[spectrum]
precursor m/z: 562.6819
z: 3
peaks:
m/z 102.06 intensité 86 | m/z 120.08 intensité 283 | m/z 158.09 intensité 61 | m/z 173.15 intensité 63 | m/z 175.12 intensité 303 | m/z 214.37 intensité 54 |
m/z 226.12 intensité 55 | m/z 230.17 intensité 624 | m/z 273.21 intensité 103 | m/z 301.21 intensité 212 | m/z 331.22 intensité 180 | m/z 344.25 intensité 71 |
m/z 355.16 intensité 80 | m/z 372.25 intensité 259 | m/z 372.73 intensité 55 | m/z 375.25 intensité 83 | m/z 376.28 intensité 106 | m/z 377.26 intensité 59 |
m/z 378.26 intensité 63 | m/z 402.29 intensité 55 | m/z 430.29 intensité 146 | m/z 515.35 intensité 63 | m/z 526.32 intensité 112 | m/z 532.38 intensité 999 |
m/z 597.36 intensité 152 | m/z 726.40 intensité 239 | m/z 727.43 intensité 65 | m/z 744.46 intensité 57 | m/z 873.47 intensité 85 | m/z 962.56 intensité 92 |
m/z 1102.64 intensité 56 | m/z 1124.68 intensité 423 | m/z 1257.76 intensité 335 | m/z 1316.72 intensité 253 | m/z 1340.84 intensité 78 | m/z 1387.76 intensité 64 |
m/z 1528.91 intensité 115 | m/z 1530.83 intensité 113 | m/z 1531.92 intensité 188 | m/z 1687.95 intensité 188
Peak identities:
y(1) +R 175.12
b(1) +[TMT6plex]-T 331.22
b(2) +V 430.29
y(1)-17 158.09
a(2) 402.29
immonium E 102.06
tag ion 230.17
Candidates: {"[TMT6plex]-TVPIVK[TMT6plex]GGEATR": 0.90}
Modifications: a TMT 6/10/11-plex tag on the N-terminus and a TMT 6/10/11-plex tag on K6 | Elemental formula: C69[13C]8H134N18[15N]2O21 | Error: -0.2 ppm | Matched intensity: 22% | Cleavages seen: 3 of 11 | From protein: Methionine aminopeptidase 2 (METAP2, P50579) | Observed mass: 1685.024 Da

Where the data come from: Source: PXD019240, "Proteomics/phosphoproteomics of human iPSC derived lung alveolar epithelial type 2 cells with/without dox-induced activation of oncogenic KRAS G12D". Species: Homo sapiens. Sample details: strain: iPSC line with NKX2-1 GFP and SFTPC tdTomato reporters; material: iPSC-derived alveolar epithelial type 2 cells; genotype: doxycycline-inducible KRAS G12D in AAVS1; extract: whole proteome; tmt mix: doxycycline vs vehicle. Digestion: trypsin. Mass spectrometer used: Q Exactive HF-X. Charge deconvolution was applied to those fragments whose charge was readable.